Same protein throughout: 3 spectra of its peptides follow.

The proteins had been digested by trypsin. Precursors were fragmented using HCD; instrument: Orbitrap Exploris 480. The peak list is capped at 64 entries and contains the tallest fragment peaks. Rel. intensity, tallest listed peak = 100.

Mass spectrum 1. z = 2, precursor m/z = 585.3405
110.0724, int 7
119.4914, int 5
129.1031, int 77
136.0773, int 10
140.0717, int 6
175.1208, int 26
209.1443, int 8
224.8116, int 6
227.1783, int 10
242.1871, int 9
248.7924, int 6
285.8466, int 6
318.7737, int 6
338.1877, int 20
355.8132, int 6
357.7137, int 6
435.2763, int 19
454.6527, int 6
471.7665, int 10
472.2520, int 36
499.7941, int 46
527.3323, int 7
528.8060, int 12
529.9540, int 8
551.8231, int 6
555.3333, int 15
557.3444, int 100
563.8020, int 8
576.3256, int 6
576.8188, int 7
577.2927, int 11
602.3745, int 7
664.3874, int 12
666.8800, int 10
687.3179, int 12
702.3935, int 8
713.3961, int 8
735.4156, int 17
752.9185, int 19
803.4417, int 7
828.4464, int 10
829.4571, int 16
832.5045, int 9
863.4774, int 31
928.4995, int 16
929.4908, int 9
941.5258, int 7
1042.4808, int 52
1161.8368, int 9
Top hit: IKLKAYDYR
How sure: 98%
Other contenders: none in contention
Peak annotations:
110.0724, int 7 "n/a"
119.4914, int 5 "n/a"
129.1031, int 77 "n/a"
136.0773, int 10 "imm. Y"
140.0717, int 6 "n/a"
175.1208, int 26 "y(1)"
209.1443, int 8 "n/a"
224.8116, int 6 "n/a"
227.1783, int 10 "n/a"
242.1871, int 9 "b(2)"
248.7924, int 6 "n/a"
285.8466, int 6 "n/a"
318.7737, int 6 "n/a"
338.1877, int 20 "y(2)"
355.8132, int 6 "n/a"
357.7137, int 6 "n/a"
435.2763, int 19 "n/a"
454.6527, int 6 "n/a"
471.7665, int 10 "n/a"
472.2520, int 36 "n/a"
499.7941, int 46 "n/a"
527.3323, int 7 "n/a"
528.8060, int 12 "y(8)++"
529.9540, int 8 "n/a"
551.8231, int 6 "n/a"
555.3333, int 15 "n/a"
557.3444, int 100 "n/a"
563.8020, int 8 "n/a"
576.3256, int 6 "n/a"
576.8188, int 7 "n/a"
577.2927, int 11 "n/a"
602.3745, int 7 "n/a"
664.3874, int 12 "n/a"
666.8800, int 10 "n/a"
687.3179, int 12 "y(5)"
702.3935, int 8 "n/a"
713.3961, int 8 "n/a"
735.4156, int 17 "n/a"
752.9185, int 19 "n/a"
803.4417, int 7 "n/a"
828.4464, int 10 "n/a"
829.4571, int 16 "n/a"
832.5045, int 9 "b(7)"
863.4774, int 31 "n/a"
928.4995, int 16 "y(7)"
929.4908, int 9 "n/a"
941.5258, int 7 "n/a"
1042.4808, int 52 "n/a"
1161.8368, int 9 "n/a"

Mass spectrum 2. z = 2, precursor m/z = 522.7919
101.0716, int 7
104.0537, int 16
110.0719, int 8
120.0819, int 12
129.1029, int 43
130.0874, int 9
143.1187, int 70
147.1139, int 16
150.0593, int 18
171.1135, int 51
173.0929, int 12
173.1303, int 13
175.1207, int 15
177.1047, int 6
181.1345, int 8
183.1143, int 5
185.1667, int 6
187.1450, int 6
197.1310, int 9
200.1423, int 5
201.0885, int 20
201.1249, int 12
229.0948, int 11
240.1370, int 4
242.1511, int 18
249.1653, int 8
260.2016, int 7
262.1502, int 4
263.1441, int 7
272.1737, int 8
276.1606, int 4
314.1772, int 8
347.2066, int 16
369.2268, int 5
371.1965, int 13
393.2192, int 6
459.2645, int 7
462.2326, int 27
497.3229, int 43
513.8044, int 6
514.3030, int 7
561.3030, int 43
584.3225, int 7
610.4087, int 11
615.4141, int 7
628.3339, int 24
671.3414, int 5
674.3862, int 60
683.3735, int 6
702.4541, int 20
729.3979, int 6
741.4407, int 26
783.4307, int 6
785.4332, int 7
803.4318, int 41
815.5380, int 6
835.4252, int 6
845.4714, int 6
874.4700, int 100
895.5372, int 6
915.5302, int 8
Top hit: AVAEIVDTAR
How sure: 99%
Other contenders: none in contention
Peak annotations:
101.0716, int 7 "n/a"
104.0537, int 16 "n/a"
110.0719, int 8 "n/a"
120.0819, int 12 "n/a"
129.1029, int 43 "n/a"
130.0874, int 9 "n/a"
143.1187, int 70 "a(2)"
147.1139, int 16 "n/a"
150.0593, int 18 "n/a"
171.1135, int 51 "b(2)"
173.0929, int 12 "int(TA)"
173.1303, int 13 "n/a"
175.1207, int 15 "y(1)"
177.1047, int 6 "n/a"
181.1345, int 8 "n/a"
183.1143, int 5 "n/a"
185.1667, int 6 "n/a"
187.1450, int 6 "n/a"
197.1310, int 9 "n/a"
200.1423, int 5 "n/a"
201.0885, int 20 "int(AE)"
201.1249, int 12 "n/a"
229.0948, int 11 "n/a"
240.1370, int 4 "n/a"
242.1511, int 18 "b(3)"
249.1653, int 8 "n/a"
260.2016, int 7 "n/a"
262.1502, int 4 "n/a"
263.1441, int 7 "n/a"
272.1737, int 8 "n/a"
276.1606, int 4 "n/a"
314.1772, int 8 "n/a"
347.2066, int 16 "y(3)"
369.2268, int 5 "n/a"
371.1965, int 13 "b(4)"
393.2192, int 6 "y(7)-H2O++"
459.2645, int 7 "n/a"
462.2326, int 27 "y(4)"
497.3229, int 43 "n/a"
513.8044, int 6 "n/a"
514.3030, int 7 "n/a"
561.3030, int 43 "y(5)"
584.3225, int 7 "n/a"
610.4087, int 11 "n/a"
615.4141, int 7 "n/a"
628.3339, int 24 "n/a"
671.3414, int 5 "n/a"
674.3862, int 60 "y(6)"
683.3735, int 6 "n/a"
702.4541, int 20 "n/a"
729.3979, int 6 "n/a"
741.4407, int 26 "n/a"
783.4307, int 6 "n/a"
785.4332, int 7 "y(7)-H2O"
803.4318, int 41 "y(7)"
815.5380, int 6 "n/a"
835.4252, int 6 "n/a"
845.4714, int 6 "n/a"
874.4700, int 100 "y(8)"
895.5372, int 6 "n/a"
915.5302, int 8 "n/a"

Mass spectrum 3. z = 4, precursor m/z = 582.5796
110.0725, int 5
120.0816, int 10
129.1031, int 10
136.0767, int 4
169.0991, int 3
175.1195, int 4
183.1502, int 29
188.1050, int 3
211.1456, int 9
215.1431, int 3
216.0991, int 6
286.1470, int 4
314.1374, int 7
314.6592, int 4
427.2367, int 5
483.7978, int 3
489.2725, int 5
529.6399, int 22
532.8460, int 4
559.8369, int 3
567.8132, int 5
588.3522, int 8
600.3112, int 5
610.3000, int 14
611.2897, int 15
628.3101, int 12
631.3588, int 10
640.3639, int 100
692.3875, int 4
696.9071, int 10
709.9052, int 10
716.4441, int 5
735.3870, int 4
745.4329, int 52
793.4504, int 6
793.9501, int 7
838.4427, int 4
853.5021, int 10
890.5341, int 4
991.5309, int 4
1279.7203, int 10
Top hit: NTGAGVAGPIPLPTDIHKVTVNR
How sure: 99%
Other contenders: none in contention
Peak annotations:
110.0725, int 5 "imm. H"
120.0816, int 10 "n/a"
129.1031, int 10 "n/a"
136.0767, int 4 "n/a"
169.0991, int 3 "n/a"
175.1195, int 4 "y(1)"
183.1502, int 29 "int(PI-CO)"
188.1050, int 3 "a(2)"
211.1456, int 9 "int(PI)"
215.1431, int 3 "n/a"
216.0991, int 6 "b(2)"
286.1470, int 4 "n/a"
314.1374, int 7 "int(PTD)"
314.6592, int 4 "n/a"
427.2367, int 5 "n/a"
483.7978, int 3 "y(8)++"
489.2725, int 5 "y(4)"
529.6399, int 22 "n/a"
532.8460, int 4 "n/a"
559.8369, int 3 "n/a"
567.8132, int 5 "n/a"
588.3522, int 8 "y(5)"
600.3112, int 5 "a(8)"
610.3000, int 14 "b(8)-H2O"
611.2897, int 15 "b(8)-NH3"
628.3101, int 12 "b(8)"
631.3588, int 10 "y(11)-H2O++"
640.3639, int 100 "y(11)++"
692.3875, int 4 "n/a"
696.9071, int 10 "y(12)++"
709.9052, int 10 "n/a"
716.4441, int 5 "y(6)"
735.3870, int 4 "n/a"
745.4329, int 52 "y(13)++"
793.4504, int 6 "y(14)-NH3++"
793.9501, int 7 "y(14)-NH3++ isotope"
838.4427, int 4 "b(10)"
853.5021, int 10 "y(7)"
890.5341, int 4 "n/a"
991.5309, int 4 "n/a"
1279.7203, int 10 "y(11)"

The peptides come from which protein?
Small ribosomal subunit protein uS10 (rpsJ, A0A4P6HP34, Solidesulfovibrio carbinolicus).

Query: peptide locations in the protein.
IKLKAYDYR (11-19), AVAEIVDTAR (24-33), NTGAGVAGPIPLPTDIHKVTVNR (34-56).

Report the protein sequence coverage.
40%, that is 42 of 105 residues.